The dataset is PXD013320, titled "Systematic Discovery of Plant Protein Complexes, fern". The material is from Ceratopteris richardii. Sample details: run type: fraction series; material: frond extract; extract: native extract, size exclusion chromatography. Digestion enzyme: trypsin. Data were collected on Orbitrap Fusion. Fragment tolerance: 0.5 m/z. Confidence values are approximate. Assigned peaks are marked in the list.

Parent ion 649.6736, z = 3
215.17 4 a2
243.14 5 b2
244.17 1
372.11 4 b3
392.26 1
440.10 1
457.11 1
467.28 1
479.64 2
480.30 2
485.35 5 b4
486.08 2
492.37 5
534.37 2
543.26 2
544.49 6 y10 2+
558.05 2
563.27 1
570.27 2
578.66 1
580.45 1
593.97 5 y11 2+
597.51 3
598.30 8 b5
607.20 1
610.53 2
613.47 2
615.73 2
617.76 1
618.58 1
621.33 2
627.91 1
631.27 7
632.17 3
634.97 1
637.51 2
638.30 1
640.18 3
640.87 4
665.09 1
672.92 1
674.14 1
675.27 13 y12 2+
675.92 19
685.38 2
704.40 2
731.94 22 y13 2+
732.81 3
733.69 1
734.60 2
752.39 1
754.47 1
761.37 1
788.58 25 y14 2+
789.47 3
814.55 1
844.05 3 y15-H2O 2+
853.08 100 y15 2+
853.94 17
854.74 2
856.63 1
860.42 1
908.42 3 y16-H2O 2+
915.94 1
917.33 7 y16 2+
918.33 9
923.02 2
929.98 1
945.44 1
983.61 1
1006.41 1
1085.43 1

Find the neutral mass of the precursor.
Computed: 1945.999 Da. Method: (m/z − 1.00728) × 3.

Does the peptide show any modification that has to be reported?
The answer is no.

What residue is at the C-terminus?
Lysine, K.

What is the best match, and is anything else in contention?
  LEELIYVESHLSNVSSK - 99%

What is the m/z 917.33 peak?
The signal at m/z 917.33 is annotated y16 2+: the last 16 residues (EELIYVESHLSNVSSK), charge 2+.

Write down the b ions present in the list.
b2, b3, b4 and b5.

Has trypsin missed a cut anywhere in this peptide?
None present.

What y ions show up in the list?
y10, y11, y12, y13, y14, y15 and y16.